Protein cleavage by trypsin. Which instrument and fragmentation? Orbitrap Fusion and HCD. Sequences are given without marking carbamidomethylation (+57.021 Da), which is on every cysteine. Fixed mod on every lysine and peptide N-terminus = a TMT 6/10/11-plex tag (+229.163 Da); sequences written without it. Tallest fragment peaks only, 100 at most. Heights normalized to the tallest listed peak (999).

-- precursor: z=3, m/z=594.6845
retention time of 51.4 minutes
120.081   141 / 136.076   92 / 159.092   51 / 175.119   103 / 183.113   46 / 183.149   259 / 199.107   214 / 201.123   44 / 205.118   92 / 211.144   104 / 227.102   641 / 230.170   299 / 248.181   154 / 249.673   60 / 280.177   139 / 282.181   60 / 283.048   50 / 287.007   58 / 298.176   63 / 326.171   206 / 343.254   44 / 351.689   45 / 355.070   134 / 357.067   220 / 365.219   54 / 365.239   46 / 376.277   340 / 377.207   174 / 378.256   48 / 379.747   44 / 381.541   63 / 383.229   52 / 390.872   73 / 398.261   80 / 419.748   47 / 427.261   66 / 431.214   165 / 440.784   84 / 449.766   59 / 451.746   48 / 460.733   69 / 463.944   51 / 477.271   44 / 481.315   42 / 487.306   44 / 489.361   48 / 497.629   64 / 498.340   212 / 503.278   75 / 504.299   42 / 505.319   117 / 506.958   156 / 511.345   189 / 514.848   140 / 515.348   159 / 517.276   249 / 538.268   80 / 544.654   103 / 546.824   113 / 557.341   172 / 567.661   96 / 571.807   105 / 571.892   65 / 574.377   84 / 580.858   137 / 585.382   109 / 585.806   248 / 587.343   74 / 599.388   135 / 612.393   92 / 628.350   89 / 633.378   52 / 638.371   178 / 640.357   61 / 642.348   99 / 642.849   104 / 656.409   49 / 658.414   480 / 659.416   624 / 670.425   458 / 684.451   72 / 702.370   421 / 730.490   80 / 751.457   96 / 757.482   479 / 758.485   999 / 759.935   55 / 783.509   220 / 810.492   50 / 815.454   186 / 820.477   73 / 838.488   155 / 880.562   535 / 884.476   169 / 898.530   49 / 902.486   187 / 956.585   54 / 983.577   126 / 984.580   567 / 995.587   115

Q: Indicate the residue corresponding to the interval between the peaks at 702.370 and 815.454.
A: The difference is 113.084, which corresponds to leucine or isoleucine (L/I), residue mass 113.084.

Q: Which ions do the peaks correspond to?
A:
y1 +R: 175.12
y4 +PII: 498.34
y4++: 249.67
y5 +T: 599.39
y6 +A: 670.43
y7 +L: 783.51
y8 +P: 880.56
y8++: 440.78
b1 +M[+15.9949]: 377.21
b3 +PL: 587.34
b4 +D: 702.37
b5 +L: 815.45
b6 +S: 902.49
y4-NH3: 481.32
b4-CH4SO: 638.37
b5-CH4SO: 751.46
b6-CH4SO: 838.49
b6-H2O: 884.48
internal PLA: 282.18
internal LSP: 298.18
internal PLD: 326.17
internal PLAT: 383.23
tag ion: 230.17

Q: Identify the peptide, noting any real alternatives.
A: M[+15.9949]PLDLSPLATPIIR (firm, 99%)

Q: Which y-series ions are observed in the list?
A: y1, y4, y5, y6, y7 and y8.

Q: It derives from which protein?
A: Cyclic AMP-dependent transcription factor ATF-2 (Atf2, Q00969), residues 89 to 102.

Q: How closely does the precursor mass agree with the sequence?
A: Calculated m/z: 594.6847; error: -0.4 ppm.

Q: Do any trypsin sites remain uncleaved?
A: There are none.